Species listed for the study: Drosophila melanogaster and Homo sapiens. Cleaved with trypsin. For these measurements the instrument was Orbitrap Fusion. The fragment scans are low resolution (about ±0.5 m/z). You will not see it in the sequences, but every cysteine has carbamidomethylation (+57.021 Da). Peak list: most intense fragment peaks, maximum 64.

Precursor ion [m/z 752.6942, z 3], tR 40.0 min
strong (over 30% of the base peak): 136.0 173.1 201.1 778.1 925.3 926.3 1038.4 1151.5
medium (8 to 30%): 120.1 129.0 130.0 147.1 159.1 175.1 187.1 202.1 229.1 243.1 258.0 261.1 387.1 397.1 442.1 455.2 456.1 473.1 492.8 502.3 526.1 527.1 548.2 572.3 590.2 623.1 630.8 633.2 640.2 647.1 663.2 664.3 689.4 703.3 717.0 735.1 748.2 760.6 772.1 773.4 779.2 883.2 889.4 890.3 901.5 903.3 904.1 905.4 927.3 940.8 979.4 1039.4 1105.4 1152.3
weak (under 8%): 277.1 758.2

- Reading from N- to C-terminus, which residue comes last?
  The residue is arginine (R).

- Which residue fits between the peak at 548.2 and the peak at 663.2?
  Observed 115.0, residue mass 115.0, matched to aspartate (D).

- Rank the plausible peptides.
  1. TVSNAVEAWM(ox)LLFDDEMLR	99%

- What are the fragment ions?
  120.1	F immonium
159.1	W immonium
173.1	a2
175.1	y1
201.1	b2
455.2	b5-H2O
473.1	b5
548.2	y4
572.3	b6
663.2	y5
664.3	y5 M+1
778.1	y12(2+) or y6
925.3	y7
926.3	y7 M+1
1038.4	y8
1039.4	y8 M+1
1105.4	b10
1151.5	y9
1152.3	y9 M+1

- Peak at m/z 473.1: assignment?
  m/z 473.1 is b5: the first 5 residues (TVSNA), charge 1+.

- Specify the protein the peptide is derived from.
  FI03247p (CG13151-RA, C5WLU7, Drosophila melanogaster), residues 164 to 182; number of other genes with the same peptide: 2.

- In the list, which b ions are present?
  b2, b5, b6 and b10.

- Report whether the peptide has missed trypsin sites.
  Missed sites: 0.